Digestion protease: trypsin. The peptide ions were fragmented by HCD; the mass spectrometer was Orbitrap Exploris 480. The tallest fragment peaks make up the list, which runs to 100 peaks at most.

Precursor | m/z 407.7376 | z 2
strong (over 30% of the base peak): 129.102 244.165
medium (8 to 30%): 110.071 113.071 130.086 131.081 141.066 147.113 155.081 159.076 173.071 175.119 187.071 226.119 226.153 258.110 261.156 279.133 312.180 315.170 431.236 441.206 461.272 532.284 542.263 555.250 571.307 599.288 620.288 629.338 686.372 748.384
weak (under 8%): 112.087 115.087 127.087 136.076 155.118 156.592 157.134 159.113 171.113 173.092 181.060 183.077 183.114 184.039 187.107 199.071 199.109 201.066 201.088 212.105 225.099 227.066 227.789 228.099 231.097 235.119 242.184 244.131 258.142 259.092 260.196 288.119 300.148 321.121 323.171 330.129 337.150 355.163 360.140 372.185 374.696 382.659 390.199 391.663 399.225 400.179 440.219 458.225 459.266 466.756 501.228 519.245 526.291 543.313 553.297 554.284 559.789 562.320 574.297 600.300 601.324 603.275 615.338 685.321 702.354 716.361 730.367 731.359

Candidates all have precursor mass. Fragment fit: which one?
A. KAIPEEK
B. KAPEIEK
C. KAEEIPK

Select C (KAEEIPK). b and y ions matched: 3 for A, 3 for B and 6 for C.

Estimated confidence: 99%
Fragment assignments: 129.10 y1-H2O | 130.09 y1-NH3 | 147.11 y1 | 183.11 b2-NH3 | 226.15 y2-H2O | 244.17 y2 | 399.23 parent-NH3^2 | 440.22 b4-H2O | 458.23 b4 | 543.31 a5 | 553.30 b5-H2O | 554.28 b5-NH3 | 571.31 b5 | 615.34 y5 | 686.37 y6
Likely also present: TGEALKTEENK (3+, m/z 407.21): 159.08 b2 | 261.16 y2 | 288.12 b3 | 390.20 y3 | 519.25 y4 | 620.29 y5 | 748.38 y6